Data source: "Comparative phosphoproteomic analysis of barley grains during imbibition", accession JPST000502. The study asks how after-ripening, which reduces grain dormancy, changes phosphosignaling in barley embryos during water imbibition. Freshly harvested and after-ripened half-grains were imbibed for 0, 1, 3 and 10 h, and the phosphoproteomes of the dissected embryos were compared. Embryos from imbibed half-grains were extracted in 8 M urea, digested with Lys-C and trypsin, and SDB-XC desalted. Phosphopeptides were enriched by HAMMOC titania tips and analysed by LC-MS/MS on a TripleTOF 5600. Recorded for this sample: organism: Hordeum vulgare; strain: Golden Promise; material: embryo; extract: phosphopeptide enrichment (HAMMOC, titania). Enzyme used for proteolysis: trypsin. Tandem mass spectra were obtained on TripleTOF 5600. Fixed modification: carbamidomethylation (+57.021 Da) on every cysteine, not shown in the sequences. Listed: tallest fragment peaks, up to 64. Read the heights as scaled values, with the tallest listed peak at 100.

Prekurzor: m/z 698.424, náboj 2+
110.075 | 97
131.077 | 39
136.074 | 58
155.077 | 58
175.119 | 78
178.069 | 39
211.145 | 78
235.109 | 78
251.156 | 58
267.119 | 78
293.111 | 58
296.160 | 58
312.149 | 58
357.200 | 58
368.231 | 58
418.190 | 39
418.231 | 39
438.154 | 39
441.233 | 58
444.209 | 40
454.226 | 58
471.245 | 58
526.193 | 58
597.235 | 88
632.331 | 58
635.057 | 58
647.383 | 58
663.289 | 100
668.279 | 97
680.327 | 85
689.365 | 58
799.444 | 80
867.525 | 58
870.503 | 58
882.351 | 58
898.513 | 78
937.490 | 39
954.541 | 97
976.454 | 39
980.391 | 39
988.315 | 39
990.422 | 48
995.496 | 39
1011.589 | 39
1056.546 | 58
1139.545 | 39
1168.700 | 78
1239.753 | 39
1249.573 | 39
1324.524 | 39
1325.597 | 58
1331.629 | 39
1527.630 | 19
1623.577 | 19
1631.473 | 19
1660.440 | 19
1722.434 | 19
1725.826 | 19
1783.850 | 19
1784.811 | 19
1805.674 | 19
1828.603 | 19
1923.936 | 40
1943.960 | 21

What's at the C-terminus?
Arginine (R)

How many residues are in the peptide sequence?
It has 13 residues.

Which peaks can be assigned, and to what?
175.119	y1
368.231	y3-NH3
799.444	b8
867.525	y8
898.513	b9
1011.589	b10
1168.700	y11
1239.753	y12

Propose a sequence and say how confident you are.
RATLSVGNVLPLR
Est. probability: 99%
Next best: none found

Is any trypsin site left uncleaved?
It contains 1, located after R1.

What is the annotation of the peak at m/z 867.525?
The peak at m/z 867.525 is y8: the last 8 residues (VGNVLPLR), charge 1+.